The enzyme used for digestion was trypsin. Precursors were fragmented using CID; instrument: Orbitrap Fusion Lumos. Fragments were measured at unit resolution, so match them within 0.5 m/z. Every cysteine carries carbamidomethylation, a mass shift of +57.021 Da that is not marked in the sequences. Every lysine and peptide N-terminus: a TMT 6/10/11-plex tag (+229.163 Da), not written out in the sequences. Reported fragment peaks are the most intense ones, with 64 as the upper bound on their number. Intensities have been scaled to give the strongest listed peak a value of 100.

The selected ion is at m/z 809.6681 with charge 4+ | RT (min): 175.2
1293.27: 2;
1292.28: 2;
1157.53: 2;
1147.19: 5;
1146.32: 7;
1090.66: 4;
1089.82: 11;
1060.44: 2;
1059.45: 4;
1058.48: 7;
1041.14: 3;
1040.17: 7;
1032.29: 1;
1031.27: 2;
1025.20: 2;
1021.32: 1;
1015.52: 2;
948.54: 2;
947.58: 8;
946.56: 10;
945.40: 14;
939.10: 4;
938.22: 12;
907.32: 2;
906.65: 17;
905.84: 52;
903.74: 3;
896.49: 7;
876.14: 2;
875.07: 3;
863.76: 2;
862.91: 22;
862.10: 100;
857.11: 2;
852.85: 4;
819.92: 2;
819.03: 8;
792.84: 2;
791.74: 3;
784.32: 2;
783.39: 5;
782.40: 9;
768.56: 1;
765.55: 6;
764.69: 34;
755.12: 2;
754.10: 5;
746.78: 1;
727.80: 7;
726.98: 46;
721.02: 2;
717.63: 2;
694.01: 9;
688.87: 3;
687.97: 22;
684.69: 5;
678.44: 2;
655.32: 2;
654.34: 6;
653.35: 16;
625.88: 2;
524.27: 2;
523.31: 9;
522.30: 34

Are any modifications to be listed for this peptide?
No modifications to list.

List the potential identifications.
#1 FHLTEVHSLNVLEGSWVLYEMPSYR (confidence 99%)

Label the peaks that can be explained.
y4 522.30, y5 653.35, y6 782.40, y7 945.40, y8 1058.48, b11++ 754.10, b13++ 875.07, b14++ 903.74, b16++ 1040.17, b16+++ 694.01, b17++ 1089.82, b17+++ 726.98, b18++ 1146.32, b18+++ 764.69, b19+++ 819.03, b20++ 1292.28, b20+++ 862.10, b21+++ 905.84, b15-H2O++ or b22+++ 938.22, y4 isotope 523.31, y5 isotope 654.34, y6 isotope 783.39, y7 isotope 946.56, y8 isotope 1059.45

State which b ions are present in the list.
b11, b13, b14, b16, b17, b18, b19, b20 and b21.

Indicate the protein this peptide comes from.
Gamma-crystallin B (CRYGB, P02526, Bos taurus), residues 117 to 141.

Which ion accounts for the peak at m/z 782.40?
The identity of the m/z 782.40 peak is y6: the last 6 residues (EMPSYR), charge 1+.